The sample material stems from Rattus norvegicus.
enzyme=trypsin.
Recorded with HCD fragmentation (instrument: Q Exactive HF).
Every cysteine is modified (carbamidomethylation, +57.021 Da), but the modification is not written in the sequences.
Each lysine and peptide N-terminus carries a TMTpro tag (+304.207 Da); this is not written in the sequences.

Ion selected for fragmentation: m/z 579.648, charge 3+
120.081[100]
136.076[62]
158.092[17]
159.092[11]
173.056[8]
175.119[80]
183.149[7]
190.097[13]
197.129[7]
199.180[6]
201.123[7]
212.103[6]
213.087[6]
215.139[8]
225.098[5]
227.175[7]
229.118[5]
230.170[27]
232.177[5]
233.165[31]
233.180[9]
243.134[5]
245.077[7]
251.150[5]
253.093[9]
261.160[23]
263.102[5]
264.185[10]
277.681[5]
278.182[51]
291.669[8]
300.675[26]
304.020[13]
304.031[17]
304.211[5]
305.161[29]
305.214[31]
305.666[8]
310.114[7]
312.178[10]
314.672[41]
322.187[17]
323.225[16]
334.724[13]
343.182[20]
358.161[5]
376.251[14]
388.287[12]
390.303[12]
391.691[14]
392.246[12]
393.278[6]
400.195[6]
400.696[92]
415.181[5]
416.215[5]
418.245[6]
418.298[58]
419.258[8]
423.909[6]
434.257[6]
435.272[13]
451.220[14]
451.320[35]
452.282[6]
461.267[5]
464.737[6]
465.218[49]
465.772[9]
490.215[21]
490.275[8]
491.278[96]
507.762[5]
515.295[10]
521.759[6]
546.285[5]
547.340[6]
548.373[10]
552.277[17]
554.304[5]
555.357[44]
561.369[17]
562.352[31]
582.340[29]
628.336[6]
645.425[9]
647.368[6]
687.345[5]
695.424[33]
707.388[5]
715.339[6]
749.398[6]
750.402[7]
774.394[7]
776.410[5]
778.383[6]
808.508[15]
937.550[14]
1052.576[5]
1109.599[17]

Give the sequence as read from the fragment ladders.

The precursor sits at m/z 579.648 with charge 3+, so the neutral mass is 1735.922 Da.

y ladder as read from the C-terminus, with water plus a proton (19.018) as the base:
y1 175.119: +156.101 = R
y2 322.187: +147.068 = F
y3 435.272: +113.085 = L/I
y4 582.340: +147.068 = F
y5 695.424: +113.084 = L/I
y6 808.508: +113.084 = L/I
y7 937.550: +129.042 = E
y8 1052.576: +115.026 = D
y9 1109.599: +57.023 = G
From the last y ion to the intact peptide (MH+): 627.33 = perhaps H + W, after taking off the terminal +304.21 (order unknown)

Take a proton (1.007) as the start and read the b series from the N-terminus:
b1 376.251: +375.244 = A with the terminal +304.21
b2 491.278: +115.027 = D
b3 628.336: +137.058 = H

Calculated mass 1735.922 Da; matched peptide ADHGDEILFIFR. The ladders do not distinguish L from I.

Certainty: almost certain
What each peak is: 120.081 = imm. F, 158.092 = y1-NH3+, 173.056 = int GD, 175.119 = y1+, 199.180 = int IL-CO, 215.139 = int EI-CO, 225.098 = int DH-CO, 227.175 = int IL, 233.165 = int LF-CO, 243.134 = int EI, 245.077 = int DE, 253.093 = int DH, 261.160 = int LF, 305.161 = y2-NH3+, 305.214 = cleaved tag, 305.666 = b3-H2O++, 310.114 = int DHG, 314.672 = b3++, 322.187 = y2+, 343.182 = b4++, 358.161 = int DEI, 376.251 = b1+, 391.691 = b5-H2O++, 400.696 = b5++, 415.181 = int GDEI, 418.245 = y3-NH3+, 435.272 = y3+, 465.218 = b6++, 491.278 = b2+, 521.759 = b7++, 582.340 = y4+, 628.336 = b3+, 695.424 = y5+, 808.508 = y6+, 937.550 = y7+, 1052.576 = y8+, 1109.599 = y9+